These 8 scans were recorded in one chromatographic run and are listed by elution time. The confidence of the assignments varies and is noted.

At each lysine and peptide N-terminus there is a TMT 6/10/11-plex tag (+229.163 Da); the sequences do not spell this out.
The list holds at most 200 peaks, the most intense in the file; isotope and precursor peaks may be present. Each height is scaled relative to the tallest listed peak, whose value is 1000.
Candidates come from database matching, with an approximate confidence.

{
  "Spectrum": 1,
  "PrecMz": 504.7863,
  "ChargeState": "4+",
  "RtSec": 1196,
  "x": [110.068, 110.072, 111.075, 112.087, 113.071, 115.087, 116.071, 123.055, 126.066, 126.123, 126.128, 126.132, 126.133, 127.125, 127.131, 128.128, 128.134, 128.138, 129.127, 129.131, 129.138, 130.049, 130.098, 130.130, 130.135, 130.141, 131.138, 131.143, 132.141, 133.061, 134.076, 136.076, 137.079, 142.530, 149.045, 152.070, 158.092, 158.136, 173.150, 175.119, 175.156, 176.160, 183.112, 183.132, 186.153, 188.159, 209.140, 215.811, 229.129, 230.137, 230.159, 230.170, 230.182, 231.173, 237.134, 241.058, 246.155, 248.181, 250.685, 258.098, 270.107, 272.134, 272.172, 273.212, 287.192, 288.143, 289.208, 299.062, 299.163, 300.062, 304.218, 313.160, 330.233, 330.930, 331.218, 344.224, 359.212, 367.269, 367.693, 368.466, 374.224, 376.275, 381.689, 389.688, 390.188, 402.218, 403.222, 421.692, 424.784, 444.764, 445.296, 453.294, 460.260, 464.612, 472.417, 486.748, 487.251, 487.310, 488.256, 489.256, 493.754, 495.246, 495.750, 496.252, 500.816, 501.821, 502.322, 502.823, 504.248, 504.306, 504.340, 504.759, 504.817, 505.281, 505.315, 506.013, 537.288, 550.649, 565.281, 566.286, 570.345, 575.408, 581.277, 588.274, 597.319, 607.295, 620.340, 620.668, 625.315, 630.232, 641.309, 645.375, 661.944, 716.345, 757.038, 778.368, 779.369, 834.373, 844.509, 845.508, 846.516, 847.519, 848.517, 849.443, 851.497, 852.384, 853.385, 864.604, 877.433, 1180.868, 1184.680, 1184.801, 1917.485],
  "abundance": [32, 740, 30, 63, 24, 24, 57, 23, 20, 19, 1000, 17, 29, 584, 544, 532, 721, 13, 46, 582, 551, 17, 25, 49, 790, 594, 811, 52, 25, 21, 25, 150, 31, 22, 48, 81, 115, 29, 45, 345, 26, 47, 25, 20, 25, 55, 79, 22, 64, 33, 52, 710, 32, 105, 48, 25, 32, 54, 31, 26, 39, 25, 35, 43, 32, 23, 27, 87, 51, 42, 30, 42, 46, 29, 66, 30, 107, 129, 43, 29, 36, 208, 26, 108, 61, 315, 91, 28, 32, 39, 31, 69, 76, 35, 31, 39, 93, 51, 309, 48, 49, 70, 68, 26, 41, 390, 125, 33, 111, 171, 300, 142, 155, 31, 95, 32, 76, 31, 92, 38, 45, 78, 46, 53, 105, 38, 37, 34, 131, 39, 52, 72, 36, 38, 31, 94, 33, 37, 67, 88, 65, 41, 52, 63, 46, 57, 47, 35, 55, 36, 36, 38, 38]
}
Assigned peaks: 376.275 is y1 +K; 367.269 is y2^2 +K; 424.784 is y3^2 +D; 453.294 is y4^2 +G; 501.821 is y5^2 +P; 570.345 is y6^2 +H; 464.612 is y8^3 +H[+15.9949]V; 359.212 is b1 +E; 488.256 is b2 +E; 625.315 is b3 +H; 313.160 is b3^2; 778.368 is b4 +H[+15.9949]; 389.688 is b4^2; 877.433 is b5 +V; 331.218 is a1; 460.260 is a2; 597.319 is a3; 849.443 is a5; 270.107 is internal PGD; 390.188 is internal HH[+15.9949]V; 110.072 is imm(H); 230.170 is cleaved tag; 126.123 is reporter; 126.128 is reporter; 126.132 is reporter; 126.133 is reporter; 127.125 is reporter; 127.131 is reporter; 128.128 is reporter; 128.134 is reporter; 128.138 is reporter; 129.127 is reporter; 129.131 is reporter; 129.138 is reporter; 130.130 is reporter; 130.135 is reporter; 130.141 is reporter; 131.138 is reporter; 131.143 is reporter; 111.075 is imm(H) M+1; 132.141 is reporter M+1; 231.173 is cleaved tag M+1; 489.256 is b2 M+1; 502.322 is y5^2 M+1; 502.823 is y5^2 M+2; 779.369 is b4 M+1
Best match: EEHH[+15.9949]VHPGDKK
P(correct): 75%
Other candidates: none in contention
Neutral mass: 2015.116 Da

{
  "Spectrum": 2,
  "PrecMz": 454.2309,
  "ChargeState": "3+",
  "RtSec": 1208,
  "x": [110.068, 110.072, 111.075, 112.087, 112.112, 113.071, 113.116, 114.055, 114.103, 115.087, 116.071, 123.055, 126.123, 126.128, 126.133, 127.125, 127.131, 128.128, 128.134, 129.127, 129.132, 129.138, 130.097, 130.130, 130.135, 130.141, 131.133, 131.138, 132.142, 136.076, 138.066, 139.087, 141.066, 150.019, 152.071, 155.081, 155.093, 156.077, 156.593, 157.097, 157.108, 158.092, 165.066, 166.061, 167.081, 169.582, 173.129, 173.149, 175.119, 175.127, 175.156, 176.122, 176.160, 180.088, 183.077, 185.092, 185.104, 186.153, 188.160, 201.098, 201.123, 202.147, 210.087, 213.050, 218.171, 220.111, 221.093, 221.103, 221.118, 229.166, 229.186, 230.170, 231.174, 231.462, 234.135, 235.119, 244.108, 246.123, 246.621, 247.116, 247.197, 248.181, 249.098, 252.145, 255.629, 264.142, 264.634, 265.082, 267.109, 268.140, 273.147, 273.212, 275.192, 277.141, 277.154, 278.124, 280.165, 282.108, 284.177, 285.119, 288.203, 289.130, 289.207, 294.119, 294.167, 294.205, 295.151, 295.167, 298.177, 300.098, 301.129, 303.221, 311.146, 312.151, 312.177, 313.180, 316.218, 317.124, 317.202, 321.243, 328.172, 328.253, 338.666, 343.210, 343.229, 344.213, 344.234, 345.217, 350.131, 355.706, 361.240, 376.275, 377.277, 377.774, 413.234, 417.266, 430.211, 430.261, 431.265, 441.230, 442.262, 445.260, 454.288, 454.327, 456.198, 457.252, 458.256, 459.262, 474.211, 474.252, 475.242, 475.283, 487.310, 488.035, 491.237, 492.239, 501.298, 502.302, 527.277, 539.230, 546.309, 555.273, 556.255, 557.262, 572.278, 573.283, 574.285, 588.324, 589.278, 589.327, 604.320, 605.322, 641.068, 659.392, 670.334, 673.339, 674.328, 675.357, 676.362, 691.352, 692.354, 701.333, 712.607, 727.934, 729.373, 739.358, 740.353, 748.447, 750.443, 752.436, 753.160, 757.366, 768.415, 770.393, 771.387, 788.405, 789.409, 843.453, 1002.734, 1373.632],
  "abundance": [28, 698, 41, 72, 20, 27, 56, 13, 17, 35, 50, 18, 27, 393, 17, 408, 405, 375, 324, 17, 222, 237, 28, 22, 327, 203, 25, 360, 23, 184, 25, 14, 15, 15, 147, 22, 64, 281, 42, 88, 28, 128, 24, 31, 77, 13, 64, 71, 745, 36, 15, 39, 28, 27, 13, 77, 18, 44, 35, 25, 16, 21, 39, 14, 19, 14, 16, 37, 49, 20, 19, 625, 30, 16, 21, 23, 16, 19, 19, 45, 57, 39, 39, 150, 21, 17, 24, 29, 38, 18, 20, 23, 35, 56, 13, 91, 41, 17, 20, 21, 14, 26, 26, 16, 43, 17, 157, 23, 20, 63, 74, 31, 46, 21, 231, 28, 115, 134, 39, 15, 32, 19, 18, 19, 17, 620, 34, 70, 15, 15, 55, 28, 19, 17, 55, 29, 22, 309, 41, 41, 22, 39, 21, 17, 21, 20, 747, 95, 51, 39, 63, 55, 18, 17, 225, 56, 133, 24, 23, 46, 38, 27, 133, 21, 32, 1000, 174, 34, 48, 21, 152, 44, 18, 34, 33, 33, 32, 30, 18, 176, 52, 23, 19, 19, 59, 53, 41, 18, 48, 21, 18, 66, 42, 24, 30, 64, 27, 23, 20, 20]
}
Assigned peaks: 175.119 is y1 +R; 328.172 is y2 +H[+15.9949]; 491.237 is y3 +Y; 246.123 is y3^2; 604.320 is y4 +L; 691.352 is y5 +S; 788.405 is y6 +P; 344.213 is b1 +N; 458.256 is b2 +N; 573.283 is b3 +D; 670.334 is b4 +P; 757.366 is b5 +S; 157.108 is y1-18; 158.092 is y1-17; 311.146 is y2-17; 156.077 is y2-17^2; 474.211 is y3-17; 673.339 is y5-18; 674.328 is y5-17; 770.393 is y6-18; 441.230 is b2-17; 555.273 is b3-18; 556.255 is b3-17; 739.358 is b5-18; 316.218 is a1; 430.261 is a2; 729.373 is a5; 157.097 is internal PS-28; 167.081 is internal PS-18; 173.129 is internal SL-28; 185.092 is internal PS; 201.123 is internal SL; 277.154 is internal LY; 280.165 is internal PSL-18; 289.130 is internal YH[+15.9949]-28; 298.177 is internal PSL; 317.124 is internal YH[+15.9949]; 430.211 is internal LYH[+15.9949]; 110.072 is imm(H); 112.087 is imm(R-17); 136.076 is imm(Y); 230.170 is cleaved tag; 126.123 is reporter; 126.128 is reporter; 126.133 is reporter; 127.125 is reporter; 127.131 is reporter; 128.128 is reporter; 128.134 is reporter; 129.127 is reporter; 129.132 is reporter; 129.138 is reporter; 130.130 is reporter; 130.135 is reporter; 130.141 is reporter; 131.133 is reporter; 131.138 is reporter; 111.075 is imm(H) M+1; 132.142 is reporter M+1; 176.122 is y1 M+1; 231.174 is cleaved tag M+1; 312.151 is y2-17 M+1; 345.217 is b1 M+1; 431.265 is a2 M+1; 459.262 is b2 M+1; 492.239 is y3 M+1; 557.262 is b3-17 M+1; 574.285 is b3 M+1; 605.322 is y4 M+1; 692.354 is y5 M+1; 789.409 is y6 M+1
Best match: NNDPSLYH[+15.9949]R
P(correct): 30%
Other candidates: none in contention
Neutral mass: 1359.671 Da

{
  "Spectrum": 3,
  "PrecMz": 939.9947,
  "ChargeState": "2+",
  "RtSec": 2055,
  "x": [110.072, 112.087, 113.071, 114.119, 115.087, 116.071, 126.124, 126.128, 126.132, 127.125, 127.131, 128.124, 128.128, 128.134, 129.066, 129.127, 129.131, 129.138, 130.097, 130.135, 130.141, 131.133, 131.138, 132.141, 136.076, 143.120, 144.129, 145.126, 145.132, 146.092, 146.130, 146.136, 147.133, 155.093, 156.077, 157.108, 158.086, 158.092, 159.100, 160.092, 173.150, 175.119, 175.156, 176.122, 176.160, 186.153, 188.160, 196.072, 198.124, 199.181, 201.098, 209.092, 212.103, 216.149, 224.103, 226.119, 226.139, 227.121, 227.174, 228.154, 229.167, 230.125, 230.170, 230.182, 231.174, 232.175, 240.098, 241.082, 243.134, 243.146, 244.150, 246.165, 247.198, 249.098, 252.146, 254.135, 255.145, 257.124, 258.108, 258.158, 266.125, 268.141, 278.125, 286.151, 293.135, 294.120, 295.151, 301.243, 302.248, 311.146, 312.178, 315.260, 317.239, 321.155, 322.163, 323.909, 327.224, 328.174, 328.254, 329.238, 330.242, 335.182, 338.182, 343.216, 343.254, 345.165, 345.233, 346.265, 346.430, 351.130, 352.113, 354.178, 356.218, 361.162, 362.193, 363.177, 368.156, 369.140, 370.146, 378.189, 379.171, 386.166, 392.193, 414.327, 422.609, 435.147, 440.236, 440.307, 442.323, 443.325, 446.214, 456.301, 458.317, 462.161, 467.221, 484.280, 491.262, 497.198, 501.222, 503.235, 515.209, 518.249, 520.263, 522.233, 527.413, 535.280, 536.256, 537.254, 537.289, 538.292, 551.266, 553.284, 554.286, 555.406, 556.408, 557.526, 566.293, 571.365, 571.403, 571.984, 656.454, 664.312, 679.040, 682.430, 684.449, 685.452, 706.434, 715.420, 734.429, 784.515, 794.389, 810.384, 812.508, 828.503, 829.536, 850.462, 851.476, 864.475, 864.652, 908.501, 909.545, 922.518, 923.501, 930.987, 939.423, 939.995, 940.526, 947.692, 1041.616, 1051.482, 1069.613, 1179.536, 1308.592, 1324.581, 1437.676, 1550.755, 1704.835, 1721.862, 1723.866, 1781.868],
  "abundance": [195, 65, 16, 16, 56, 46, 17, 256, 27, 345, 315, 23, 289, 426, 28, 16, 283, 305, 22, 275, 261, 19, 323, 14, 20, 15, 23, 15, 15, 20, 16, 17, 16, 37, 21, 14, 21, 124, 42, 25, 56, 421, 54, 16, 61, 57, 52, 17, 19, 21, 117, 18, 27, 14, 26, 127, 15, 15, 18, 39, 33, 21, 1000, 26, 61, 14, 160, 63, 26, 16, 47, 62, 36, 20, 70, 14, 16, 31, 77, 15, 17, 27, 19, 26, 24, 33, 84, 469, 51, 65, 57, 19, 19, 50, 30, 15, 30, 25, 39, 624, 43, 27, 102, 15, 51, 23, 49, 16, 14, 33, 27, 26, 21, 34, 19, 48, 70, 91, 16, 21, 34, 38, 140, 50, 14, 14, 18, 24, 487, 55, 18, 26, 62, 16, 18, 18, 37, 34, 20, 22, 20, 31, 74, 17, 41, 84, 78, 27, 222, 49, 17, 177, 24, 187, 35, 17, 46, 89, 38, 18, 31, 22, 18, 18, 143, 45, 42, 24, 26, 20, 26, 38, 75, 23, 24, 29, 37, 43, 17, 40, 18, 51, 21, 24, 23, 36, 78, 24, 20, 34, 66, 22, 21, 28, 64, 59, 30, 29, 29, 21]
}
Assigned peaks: 175.119 is y1 +R; 312.178 is y2 +H; 440.236 is y3 +Q; 553.284 is y4 +P[+15.9949]; 810.384 is y6 +QE; 1324.581 is y10; 1437.676 is y11 +L; 1550.755 is y12 +L; 329.238 is b1 +V; 442.323 is b2 +L; 555.406 is b3 +L; 684.449 is b4 +E; 812.508 is b5 +Q; 1069.613 is b7 +QE; 157.108 is y1-18; 158.092 is y1-17; 295.151 is y2-17; 536.256 is y4-17; 664.312 is y5-18; 301.243 is a1; 414.327 is a2; 527.413 is a3; 656.454 is a4; 784.515 is a5; 1041.616 is a7; 930.987 is p-18^2; 939.995 is p^2; 199.181 is internal LL-28; 227.174 is internal LL; 240.098 is internal EQ-18; 243.134 is internal LE; 257.124 is internal QQ; 258.108 is internal EQ; 266.125 is internal QH; 356.218 is internal LLE; 368.156 is internal EQQ-18; 379.171 is internal P[+15.9949]QH; 386.166 is internal EQQ; 484.280 is internal LLEQ; 515.209 is internal EQQE; 110.072 is imm(H); 112.087 is imm(R-17); 230.170 is cleaved tag; 126.124 is reporter; 126.128 is reporter; 126.132 is reporter; 127.125 is reporter; 127.131 is reporter; 128.124 is reporter; 128.128 is reporter; 128.134 is reporter; 129.127 is reporter; 129.131 is reporter; 129.138 is reporter; 130.135 is reporter; 130.141 is reporter; 131.133 is reporter; 131.138 is reporter; 132.141 is reporter M+1; 176.122 is y1 M+1; 231.174 is cleaved tag M+1; 232.175 is cleaved tag M+2; 302.248 is a1 M+1; 330.242 is b1 M+1; 443.325 is b2 M+1; 537.254 is y4-17 M+1; 554.286 is y4 M+1; 556.408 is b3 M+1; 685.452 is b4 M+1
Best match: VLLEQQEQEP[+15.9949]QHR
P(correct): 40%
Other candidates: VLLEQQEQEPQH[+15.9949]R (prob. 30%)
Neutral mass: 1877.975 Da

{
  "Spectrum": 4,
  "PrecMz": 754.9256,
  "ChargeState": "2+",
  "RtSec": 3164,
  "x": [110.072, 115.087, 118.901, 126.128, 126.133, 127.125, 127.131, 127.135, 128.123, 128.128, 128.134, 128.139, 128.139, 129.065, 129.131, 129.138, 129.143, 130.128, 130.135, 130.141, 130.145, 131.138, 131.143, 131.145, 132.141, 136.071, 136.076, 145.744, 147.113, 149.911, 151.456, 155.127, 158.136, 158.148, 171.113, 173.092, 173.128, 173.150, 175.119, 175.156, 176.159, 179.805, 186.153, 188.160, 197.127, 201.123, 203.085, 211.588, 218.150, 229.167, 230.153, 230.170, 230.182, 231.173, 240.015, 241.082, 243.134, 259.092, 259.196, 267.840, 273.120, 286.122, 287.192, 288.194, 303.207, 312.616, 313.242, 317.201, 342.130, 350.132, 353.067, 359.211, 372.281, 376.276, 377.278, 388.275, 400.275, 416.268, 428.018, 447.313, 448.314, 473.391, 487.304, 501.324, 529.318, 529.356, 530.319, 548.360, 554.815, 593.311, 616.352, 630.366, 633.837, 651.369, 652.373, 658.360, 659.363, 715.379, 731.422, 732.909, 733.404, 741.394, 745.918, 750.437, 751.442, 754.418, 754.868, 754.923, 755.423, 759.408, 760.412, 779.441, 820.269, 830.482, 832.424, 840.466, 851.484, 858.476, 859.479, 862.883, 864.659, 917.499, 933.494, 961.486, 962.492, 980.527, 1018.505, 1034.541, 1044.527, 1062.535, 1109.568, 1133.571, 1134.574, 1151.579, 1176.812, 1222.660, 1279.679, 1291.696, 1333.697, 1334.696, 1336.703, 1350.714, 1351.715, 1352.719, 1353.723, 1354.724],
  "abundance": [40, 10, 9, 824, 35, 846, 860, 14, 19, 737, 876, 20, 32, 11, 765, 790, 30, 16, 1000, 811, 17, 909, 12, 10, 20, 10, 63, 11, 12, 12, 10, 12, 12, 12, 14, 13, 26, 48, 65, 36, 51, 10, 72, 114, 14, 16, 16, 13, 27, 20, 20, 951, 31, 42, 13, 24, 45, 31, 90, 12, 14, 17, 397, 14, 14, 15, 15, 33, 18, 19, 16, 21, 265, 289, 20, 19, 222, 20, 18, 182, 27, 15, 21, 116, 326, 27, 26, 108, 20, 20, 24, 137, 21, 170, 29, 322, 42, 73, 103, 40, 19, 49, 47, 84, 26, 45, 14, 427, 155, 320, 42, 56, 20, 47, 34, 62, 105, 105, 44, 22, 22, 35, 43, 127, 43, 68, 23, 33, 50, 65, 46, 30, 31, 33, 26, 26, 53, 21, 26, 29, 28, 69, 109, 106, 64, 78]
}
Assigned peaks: 376.276 is y1 +K; 447.313 is y2 +A; 548.360 is y3 +T; 651.369 is y4 +C; 750.437 is y5 +V; 851.484 is y6 +T; 980.527 is y7 +E; 1109.568 is y8 +E; 1222.660 is y9 +L; 287.192 is b1 +G; 400.275 is b2 +L; 529.318 is b3 +E; 658.360 is b4 +E; 759.408 is b5 +T; 858.476 is b6 +V; 961.486 is b7 +C; 1062.535 is b8 +T; 1133.571 is b9 +A; 741.394 is b5-18; 840.466 is b6-18; 1044.527 is b8-18; 259.196 is a1; 372.281 is a2; 501.324 is a3; 630.366 is a4; 830.482 is a6; 933.494 is a7; 1034.541 is a8; 745.918 is p-18^2; 754.923 is p^2; 173.092 is internal TA; 173.128 is internal TV-28; 201.123 is internal TV; 203.085 is internal VC; 241.082 is internal EE-18; 243.134 is internal LE; 259.092 is internal EE; 230.170 is cleaved tag; 126.128 is reporter; 126.133 is reporter; 127.125 is reporter; 127.131 is reporter; 127.135 is reporter; 128.123 is reporter; 128.128 is reporter; 128.134 is reporter; 128.139 is reporter; 128.139 is reporter; 129.131 is reporter; 129.138 is reporter; 129.143 is reporter; 130.128 is reporter; 130.135 is reporter; 130.141 is reporter; 130.145 is reporter; 131.138 is reporter; 131.143 is reporter; 131.145 is reporter; 132.141 is reporter M+1; 231.173 is cleaved tag M+1; 288.194 is b1 M+1; 377.278 is y1 M+1; 448.314 is y2 M+1; 530.319 is b3 M+1; 652.373 is y4 M+1; 659.363 is b4 M+1; 751.442 is y5 M+1; 755.423 is p^2 M+1; 760.412 is b5 M+1; 859.479 is b6 M+1; 962.492 is b7 M+1; 1134.574 is b9 M+1
Best match: GLEETVCTAK
P(correct): 99%
Other candidates: none in contention
Calculated mass: 1507.8322 Da
Neutral mass: 1507.837 Da
Residues whose order the peaks leave open: none

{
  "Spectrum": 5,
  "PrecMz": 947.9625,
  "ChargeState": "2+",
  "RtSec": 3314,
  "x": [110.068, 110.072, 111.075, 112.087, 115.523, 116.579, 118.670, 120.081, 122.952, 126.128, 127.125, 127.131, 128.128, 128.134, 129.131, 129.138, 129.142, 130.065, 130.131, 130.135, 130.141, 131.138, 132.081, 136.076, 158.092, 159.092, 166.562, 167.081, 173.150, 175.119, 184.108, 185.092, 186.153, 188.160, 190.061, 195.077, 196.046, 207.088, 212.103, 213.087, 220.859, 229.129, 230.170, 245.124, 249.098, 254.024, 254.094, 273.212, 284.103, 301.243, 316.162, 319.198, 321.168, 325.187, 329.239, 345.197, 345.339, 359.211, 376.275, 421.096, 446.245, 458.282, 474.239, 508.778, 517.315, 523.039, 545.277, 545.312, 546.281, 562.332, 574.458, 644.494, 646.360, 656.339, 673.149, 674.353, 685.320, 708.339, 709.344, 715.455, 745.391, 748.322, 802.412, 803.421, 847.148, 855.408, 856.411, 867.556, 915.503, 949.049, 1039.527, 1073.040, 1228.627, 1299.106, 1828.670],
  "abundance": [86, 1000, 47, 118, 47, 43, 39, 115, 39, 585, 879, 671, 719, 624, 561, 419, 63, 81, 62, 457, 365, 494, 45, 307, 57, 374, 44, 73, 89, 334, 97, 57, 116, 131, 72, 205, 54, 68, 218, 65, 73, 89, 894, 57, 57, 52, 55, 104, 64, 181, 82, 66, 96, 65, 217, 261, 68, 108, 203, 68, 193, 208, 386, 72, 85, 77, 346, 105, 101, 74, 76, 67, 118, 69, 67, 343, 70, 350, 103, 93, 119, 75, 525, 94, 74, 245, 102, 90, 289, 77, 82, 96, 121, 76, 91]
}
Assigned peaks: 175.119 is y1 +R; 345.197 is b1 +D; 474.239 is b2 +E; 545.277 is b3 +A; 708.339 is b4 +Y; 855.408 is b5 +F; 158.092 is y1-17; 245.124 is y2-17; 316.162 is y3-17; 446.245 is a2; 112.087 is imm(R-17); 120.081 is imm(F); 136.076 is imm(Y); 230.170 is cleaved tag; 126.128 is reporter; 127.125 is reporter; 127.131 is reporter; 128.128 is reporter; 128.134 is reporter; 129.131 is reporter; 129.138 is reporter; 129.142 is reporter; 130.131 is reporter; 130.135 is reporter; 130.141 is reporter; 131.138 is reporter; 546.281 is b3 M+1; 709.344 is b4 M+1; 856.411 is b5 M+1
Best match: DEAYFYSNASALASR with an M+1 precursor
P(correct): 99%
Other candidates: none in contention
Calculated mass: 1892.9107 Da
Neutral mass: 1893.910 Da (M+1 peak)
Residues whose order the peaks leave open: Y6-S14

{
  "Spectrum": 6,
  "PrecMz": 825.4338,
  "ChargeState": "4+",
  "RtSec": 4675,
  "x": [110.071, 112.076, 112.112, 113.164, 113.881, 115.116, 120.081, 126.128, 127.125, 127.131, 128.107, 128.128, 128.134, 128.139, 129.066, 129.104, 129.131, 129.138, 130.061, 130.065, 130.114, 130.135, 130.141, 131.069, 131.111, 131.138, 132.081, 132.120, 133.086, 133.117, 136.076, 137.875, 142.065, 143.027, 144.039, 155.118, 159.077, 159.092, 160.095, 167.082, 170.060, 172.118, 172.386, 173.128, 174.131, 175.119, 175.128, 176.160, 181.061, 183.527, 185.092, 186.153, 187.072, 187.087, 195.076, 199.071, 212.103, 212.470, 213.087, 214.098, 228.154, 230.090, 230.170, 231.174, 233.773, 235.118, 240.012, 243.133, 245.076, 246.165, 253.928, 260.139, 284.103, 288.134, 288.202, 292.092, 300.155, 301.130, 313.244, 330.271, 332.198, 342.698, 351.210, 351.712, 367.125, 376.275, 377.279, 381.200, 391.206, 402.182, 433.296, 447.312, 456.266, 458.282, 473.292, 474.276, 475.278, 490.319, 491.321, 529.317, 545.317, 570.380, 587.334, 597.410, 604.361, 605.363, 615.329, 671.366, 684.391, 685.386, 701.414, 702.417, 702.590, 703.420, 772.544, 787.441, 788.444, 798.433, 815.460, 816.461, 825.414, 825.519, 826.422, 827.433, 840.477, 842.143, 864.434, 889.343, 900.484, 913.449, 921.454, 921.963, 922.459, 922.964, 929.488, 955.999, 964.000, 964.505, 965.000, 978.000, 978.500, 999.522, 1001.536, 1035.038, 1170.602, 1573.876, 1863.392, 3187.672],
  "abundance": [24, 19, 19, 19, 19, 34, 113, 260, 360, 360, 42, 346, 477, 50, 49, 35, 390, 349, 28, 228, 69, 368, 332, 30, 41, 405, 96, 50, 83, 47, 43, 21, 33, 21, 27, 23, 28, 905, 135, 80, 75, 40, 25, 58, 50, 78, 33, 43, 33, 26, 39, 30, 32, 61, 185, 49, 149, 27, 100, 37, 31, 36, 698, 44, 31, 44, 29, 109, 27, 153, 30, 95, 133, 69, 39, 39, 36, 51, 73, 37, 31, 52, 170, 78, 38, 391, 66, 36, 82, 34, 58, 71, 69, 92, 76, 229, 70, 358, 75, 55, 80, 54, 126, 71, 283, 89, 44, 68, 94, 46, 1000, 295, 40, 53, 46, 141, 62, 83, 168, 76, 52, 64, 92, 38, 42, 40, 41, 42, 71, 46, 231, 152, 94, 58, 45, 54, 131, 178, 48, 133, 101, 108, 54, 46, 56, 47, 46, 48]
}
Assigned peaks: -
Best match: not identified
Neutral mass: 3297.706 Da

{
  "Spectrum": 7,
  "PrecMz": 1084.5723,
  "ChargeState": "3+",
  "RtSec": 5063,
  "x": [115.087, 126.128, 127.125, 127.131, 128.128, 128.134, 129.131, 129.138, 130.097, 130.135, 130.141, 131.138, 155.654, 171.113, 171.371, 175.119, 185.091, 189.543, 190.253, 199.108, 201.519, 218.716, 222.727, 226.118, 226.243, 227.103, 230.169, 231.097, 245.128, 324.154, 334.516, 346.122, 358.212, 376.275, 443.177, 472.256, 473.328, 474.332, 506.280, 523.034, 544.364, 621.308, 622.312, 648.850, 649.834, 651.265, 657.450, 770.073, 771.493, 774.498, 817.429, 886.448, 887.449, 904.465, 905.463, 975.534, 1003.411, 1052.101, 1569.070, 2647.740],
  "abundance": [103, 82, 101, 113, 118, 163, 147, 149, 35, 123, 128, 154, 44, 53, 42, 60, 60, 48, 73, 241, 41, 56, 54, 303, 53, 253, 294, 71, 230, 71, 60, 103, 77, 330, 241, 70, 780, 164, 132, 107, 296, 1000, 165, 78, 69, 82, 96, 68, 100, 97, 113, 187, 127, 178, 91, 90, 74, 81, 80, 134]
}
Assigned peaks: 376.275 is y1 +K; 473.328 is y2 +P; 544.364 is y3 +A; 657.450 is y4 +I; 771.493 is y5 +N; 506.280 is b2 +FE; 621.308 is b3 +D; 817.429 is b5 +PV; 904.465 is b6 +S; 886.448 is b6-18; 171.113 is internal PT-28; 199.108 is internal PT; 226.118 is internal PQ; 227.103 is internal PE; 231.097 is internal TE; 245.128 is internal PF; 324.154 is internal PEP; 346.122 is internal TED; 358.212 is internal PFL; 443.177 is internal PTED; 472.256 is internal PFLN; 230.169 is cleaved tag; 126.128 is reporter; 127.125 is reporter; 127.131 is reporter; 128.128 is reporter; 128.134 is reporter; 129.131 is reporter; 129.138 is reporter; 130.135 is reporter; 130.141 is reporter; 131.138 is reporter; 474.332 is y2 M+1; 622.312 is b3 M+1; 887.449 is b6-18 M+1; 905.463 is b6 M+1
Best match: FEDPVSVPEPEPQPTEDPFLNIAPK with an M+1 precursor
P(correct): 90%
Other candidates: none in contention
Calculated mass: 3249.6851 Da
Neutral mass: 3250.695 Da (M+1 peak)
Residues whose order the peaks leave open: F1-E2, P4-V5, V7-L20

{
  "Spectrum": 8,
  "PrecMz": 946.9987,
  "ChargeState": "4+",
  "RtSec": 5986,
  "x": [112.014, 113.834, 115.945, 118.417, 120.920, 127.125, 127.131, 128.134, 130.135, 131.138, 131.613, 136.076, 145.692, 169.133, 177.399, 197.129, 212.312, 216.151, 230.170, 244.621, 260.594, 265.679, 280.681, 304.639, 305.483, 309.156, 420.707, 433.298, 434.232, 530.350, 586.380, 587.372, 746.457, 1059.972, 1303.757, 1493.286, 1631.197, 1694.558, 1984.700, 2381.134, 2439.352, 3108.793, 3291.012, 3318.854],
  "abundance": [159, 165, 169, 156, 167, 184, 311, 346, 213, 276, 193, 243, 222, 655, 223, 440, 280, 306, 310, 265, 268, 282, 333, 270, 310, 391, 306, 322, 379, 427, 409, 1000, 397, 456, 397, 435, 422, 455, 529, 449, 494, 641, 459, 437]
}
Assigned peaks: 433.298 is y2 +GK; 530.350 is y3 +P; 265.679 is y3^2; 587.372 is y4 +G; 230.170 is cleaved tag; 127.125 is reporter; 127.131 is reporter; 128.134 is reporter; 130.135 is reporter; 131.138 is reporter
Best match: SIRNLDFNN[+0.9840]GDACTIVHVNDLKDSPGPGK
P(correct): 35%
Other candidates: SIRNLDFN[+0.9840]NGDACTIVHVNDLKDSPGPGK (prob. 5%); SIRN[+0.9840]LDFNNGDACTIVHVNDLKDSPGPGK (prob. 5%); SIRNLDFNNGDACTIVHVN[+0.9840]DLKDSPGPGK (prob. 5%)
Neutral mass: 3783.966 Da

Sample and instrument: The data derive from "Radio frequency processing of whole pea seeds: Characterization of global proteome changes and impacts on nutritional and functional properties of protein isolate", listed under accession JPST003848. This one is from Lathyrus oleraceus subsp. oleraceus. Experimental condition: material: seed protein isolate. Protein cleavage by trypsin. The instrument in this experiment was Q Exactive; ions were fragmented by HCD.